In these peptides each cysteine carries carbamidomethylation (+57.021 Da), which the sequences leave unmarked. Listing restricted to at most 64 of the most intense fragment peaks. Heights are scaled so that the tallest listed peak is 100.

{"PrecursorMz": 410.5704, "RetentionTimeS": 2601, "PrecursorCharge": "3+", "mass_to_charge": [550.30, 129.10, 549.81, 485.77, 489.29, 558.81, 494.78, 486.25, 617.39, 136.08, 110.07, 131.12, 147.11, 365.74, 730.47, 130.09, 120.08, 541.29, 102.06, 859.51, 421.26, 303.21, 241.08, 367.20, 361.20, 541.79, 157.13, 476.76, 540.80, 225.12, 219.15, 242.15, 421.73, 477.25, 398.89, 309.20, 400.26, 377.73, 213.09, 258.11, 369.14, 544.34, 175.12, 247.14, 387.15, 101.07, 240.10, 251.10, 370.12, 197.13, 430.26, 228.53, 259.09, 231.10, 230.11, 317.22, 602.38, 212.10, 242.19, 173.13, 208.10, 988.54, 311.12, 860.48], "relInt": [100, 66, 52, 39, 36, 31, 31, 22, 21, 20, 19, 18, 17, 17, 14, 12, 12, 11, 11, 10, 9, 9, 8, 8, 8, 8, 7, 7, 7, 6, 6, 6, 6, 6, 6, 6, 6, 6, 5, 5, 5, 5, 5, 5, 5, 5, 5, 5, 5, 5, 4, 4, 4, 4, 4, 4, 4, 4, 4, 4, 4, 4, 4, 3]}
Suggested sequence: LQEELKWRK (0.99)
Modified residues: none | Monoisotopic mass: 1228.6928 Da | Mass error: -2.8 ppm | Intensity explained: 69% | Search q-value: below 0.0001 | Source protein: Butyrophilin subfamily 3 member A3 (BTN3A3, O00478) | Observed mass: 1228.689 Da | Residues the ladder does not order: none
Identified fragments: y8-NH3²⁺ 550.30, y1-H2O 129.10, y8-H2O²⁺ 549.81, y7-H2O²⁺ 485.77, y3 489.29, y8²⁺ 558.81, y7²⁺ 494.78, y4 617.39, y1 147.11, y5²⁺ 365.74, y5 730.47, y1-NH3 130.09, immonium E 102.06, y6 859.51, y6-H2O²⁺ 421.26, y2 303.21, internal EE-H2O 241.08, b2-NH3 225.12, b2 242.15, y4²⁺ 309.20, internal QE 258.11, internal QEE-H2O 369.14, internal QEE 387.15, immonium Q 101.07, internal QE-H2O 240.10, y6²⁺ 430.26, internal EE 259.09, internal EE-CO 231.10, internal QE-CO 230.11, internal LK 242.19, y7 988.54

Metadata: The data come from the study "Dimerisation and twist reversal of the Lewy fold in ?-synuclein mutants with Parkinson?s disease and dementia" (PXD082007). Sample organism: Homo sapiens. Conditions of this sample: material: brain; extract: sarkosyl-insoluble fraction; clinical group: Parkinson's disease; method: label-free LC-MS/MS, Q Exactive Plus. Proteins were digested with trypsin. These are HCD spectra.